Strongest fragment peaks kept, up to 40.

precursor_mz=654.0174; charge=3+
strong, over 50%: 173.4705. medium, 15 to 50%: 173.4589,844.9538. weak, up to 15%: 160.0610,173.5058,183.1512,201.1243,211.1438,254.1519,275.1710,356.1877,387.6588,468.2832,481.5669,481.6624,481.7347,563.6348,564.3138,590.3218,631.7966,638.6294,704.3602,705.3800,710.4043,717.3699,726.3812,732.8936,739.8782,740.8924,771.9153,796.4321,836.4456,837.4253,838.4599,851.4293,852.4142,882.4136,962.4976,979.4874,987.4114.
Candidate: ASIPLKELEQFNSDIQK, probability 99%
PTMs: none
Molecular formula: C87H142N22O29
Precursor error: -0.5 ppm
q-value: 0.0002
Precursor neutral mass: 1959.030 Da
Annotated peaks: 254.1519 [b(3)-H2O+] | 275.1710 [y(2)+] | 468.2832 [internal PLKE] | 481.7347 [y(8)-NH3++] | 563.6348 [y(14)+++] | 590.3218 [y(5)+] | 704.3602 [y(6)+] | 739.8782 [y(12)++] | 796.4321 [y(13)++] | 836.4456 [y(14)-NH3++] | 844.9538 [y(14)++] | 851.4293 [y(7)+] | 979.4874 [y(8)+]

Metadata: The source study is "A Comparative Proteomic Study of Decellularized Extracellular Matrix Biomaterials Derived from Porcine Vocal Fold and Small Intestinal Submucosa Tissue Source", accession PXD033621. The sample material stems from Sus scrofa. Sample details: material: vocal fold; treatment: native (not decellularized). Proteins were cut into peptides with trypsin. Run on Orbitrap Fusion.